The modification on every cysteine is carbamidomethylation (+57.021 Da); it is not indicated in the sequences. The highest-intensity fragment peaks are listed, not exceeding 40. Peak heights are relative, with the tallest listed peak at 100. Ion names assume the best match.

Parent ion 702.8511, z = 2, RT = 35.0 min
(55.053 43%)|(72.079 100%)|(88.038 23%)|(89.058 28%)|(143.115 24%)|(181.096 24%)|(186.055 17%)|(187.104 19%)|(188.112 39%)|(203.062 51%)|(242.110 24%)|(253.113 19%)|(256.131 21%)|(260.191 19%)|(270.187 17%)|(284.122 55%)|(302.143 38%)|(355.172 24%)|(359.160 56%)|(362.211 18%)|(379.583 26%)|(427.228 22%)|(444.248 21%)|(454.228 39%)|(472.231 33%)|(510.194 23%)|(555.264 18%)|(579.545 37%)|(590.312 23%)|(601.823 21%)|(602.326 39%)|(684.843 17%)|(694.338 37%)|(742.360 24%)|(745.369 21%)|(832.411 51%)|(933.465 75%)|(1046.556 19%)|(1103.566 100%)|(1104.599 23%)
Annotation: 745.369 (y6); 832.411 (y7 +S); 933.465 (y8 +T); 1046.556 (y9 +L); 1103.566 (y10 +G); 601.823 (y11²⁺ +V); 203.062 (b2 +DS); 359.160 (b4 +VG); 472.231 (b5 +L); 284.122 (b3-H2O); 454.228 (b5-H2O); 88.038 (a1); 694.338 (prec-NH3²⁺); 72.079 (Imm-V)
Plausible peptides:
1. DSVGLTSQNNELK	99%
Mods: none
Elemental formula: C57H97N17O24
Calculated monoisotopic mass: 1403.6892 Da
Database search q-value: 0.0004
Order taken from the database: D1-S2, Q8-K13

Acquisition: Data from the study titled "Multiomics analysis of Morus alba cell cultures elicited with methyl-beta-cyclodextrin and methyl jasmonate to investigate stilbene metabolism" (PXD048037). Sample: Morus alba. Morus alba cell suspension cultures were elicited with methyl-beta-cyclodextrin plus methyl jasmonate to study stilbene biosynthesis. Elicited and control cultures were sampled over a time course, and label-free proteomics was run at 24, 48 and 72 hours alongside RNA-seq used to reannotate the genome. Lyophilized cells washed, phenol protein extraction, methanol/ammonium acetate precipitation, trypsin digestion, C18 cleanup; Agilent 1290 UHPLC with AdvanceBio Peptide mapping column, 3-40% ACN gradient, 6550 iFunnel Q-TOF, Auto MS/MS top 20, label-free. Recorded for this sample: material: suspension culture cells; extract: total protein, phenol extraction, tryptic digest. The protease here was trypsin. The instrument was 6550 iFunnel Q-TOF LC/MS, and the fragmentation method was CID.